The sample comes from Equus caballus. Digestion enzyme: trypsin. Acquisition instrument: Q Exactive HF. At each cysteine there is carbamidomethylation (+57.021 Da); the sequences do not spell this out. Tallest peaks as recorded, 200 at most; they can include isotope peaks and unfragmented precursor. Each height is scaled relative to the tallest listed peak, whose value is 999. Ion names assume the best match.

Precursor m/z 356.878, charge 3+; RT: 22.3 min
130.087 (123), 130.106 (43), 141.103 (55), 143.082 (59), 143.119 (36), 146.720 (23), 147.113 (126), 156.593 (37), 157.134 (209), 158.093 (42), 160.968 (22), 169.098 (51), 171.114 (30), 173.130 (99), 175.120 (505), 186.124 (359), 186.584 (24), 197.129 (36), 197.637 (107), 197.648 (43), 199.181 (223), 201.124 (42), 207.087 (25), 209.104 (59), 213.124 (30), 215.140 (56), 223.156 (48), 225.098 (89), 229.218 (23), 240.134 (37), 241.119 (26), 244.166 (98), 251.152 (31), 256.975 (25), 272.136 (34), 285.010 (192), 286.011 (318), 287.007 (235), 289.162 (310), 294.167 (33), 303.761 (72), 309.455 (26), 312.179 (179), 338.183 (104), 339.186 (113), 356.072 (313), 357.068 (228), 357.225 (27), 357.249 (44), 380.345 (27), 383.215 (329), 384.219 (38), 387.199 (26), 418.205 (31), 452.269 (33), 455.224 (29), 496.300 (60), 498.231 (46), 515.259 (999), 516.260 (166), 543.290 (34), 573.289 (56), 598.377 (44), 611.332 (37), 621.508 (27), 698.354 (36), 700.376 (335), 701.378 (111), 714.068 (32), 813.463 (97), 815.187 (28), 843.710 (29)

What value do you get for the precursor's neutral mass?
1067.612 Da, the result of (m/z minus 1.00728) times 3.

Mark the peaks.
[(143.08, "b2+"), (158.09, "y1-NH3+"), (175.12, "y1+"), (272.14, "y2-NH3+"), (289.16, "y2+"), (418.21, "y3+"), (498.23, "y4-NH3+"), (515.26, "y4+"), (516.26, "y4+ 13C"), (700.38, "y6+"), (701.38, "y6+ 13C"), (813.46, "y7+")]

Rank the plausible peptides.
{"AAILGKPENR": 0.99}